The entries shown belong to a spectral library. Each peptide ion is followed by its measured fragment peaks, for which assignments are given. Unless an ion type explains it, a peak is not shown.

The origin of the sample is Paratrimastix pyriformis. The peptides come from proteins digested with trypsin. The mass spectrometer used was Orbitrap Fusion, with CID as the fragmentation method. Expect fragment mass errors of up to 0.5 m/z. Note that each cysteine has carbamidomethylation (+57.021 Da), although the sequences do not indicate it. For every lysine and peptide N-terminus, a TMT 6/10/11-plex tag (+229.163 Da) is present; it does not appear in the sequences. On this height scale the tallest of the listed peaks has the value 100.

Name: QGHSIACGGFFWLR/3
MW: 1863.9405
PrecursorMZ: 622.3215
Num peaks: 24
276.84 19 b3^2
320.33 79 b4^2
376.76 57 b5^2
412.46 100 b6^2
415.32 21 b2
474.28 14 y3
492.22 23 b7^2
520.86 22 b8^2
522.10 35 y8^2
549.50 37 b9^2
552.24 24 b3
613.83 16 y10^2 or b10-H2O^2
616.55 89 parent-H2O^3
639.30 18 b4
640.28 7 b4 iso1
696.38 11 b11^2
752.30 12 b5
789.86 8 b12^2
823.48 11 b6
825.42 25 y6
826.47 11 y6 iso1
882.45 50 y7
1042.53 50 y8
1113.64 46 y9
Match probability: 99%

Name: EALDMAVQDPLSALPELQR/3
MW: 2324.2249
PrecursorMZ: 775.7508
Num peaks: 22
416.27 4 y3
543.44 3 b3
562.51 21 y10^2
602.21 13 b9^2
642.33 100 y5
650.82 62 b10^2
658.28 4 b4
684.28 10 y12^2
707.08 14 b11^2
733.65 6 y13^2
741.83 12 b12-H2O^2 or b12-NH3^2
755.40 24 y6
789.43 7 b5
790.45 3 b5 iso1
826.40 13 y7
842.71 39 b14^2
860.45 13 b6
913.55 8 y8
959.50 17 b7
1087.66 11 b8
1123.69 8 y10
1202.67 15 b9
Match probability: 99%

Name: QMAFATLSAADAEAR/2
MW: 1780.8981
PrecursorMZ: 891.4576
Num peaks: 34
330.29 24 a1
358.27 63 b1
359.28 12 b1 iso1
446.27 100 y4
447.28 34 y4 iso1
461.26 12 a2
489.29 59 b2
490.29 18 b2 iso1
560.33 62 b3
561.24 30 y5
632.33 10 y6
679.41 15 a4
703.32 18 y7
704.40 10 y7 iso1
707.38 61 b4
778.43 59 b5
779.50 28 b5 iso1
790.37 43 y8
791.34 23 y8 iso1
861.49 21 b6-H2O
862.60 9 b6-H2O iso1
879.55 26 b6
903.48 15 y9
974.62 25 b7-H2O
975.74 18 b7-H2O iso1
992.55 21 b7
1004.58 37 y10
1075.61 42 y11
1079.59 20 b8
1221.75 11 b10
1222.73 58 y12
1336.80 67 b11
1424.84 30 y14
1536.90 19 b13
Match probability: 99%

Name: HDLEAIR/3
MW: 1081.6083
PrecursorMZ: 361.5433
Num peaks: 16
175.21 27 y1
184.12 9 b1^2
241.72 48 b2^2
288.20 12 y2
298.24 54 b3^2
301.28 11 y5^2
353.72 14 b4-H2O^2
355.57 69 parent-H2O^3
367.23 12 b1
398.25 11 b5^2
482.27 64 b2
483.29 5 b2 iso1
488.30 100 y4
489.24 16 y4 iso1
595.37 10 b3
601.34 9 y5
Match probability: 95%

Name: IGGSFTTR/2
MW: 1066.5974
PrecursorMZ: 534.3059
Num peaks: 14
175.19 18 y1
259.15 9 y2-NH3
315.34 32 a1
343.38 36 b1
400.39 18 b2
457.29 11 b3
525.35 100 parent-H2O^2
544.37 17 b4
673.29 7 b5-H2O
691.51 40 b5
725.32 95 y7
774.39 12 b6-H2O
792.46 43 b6
893.51 29 b7
Match probability: 99%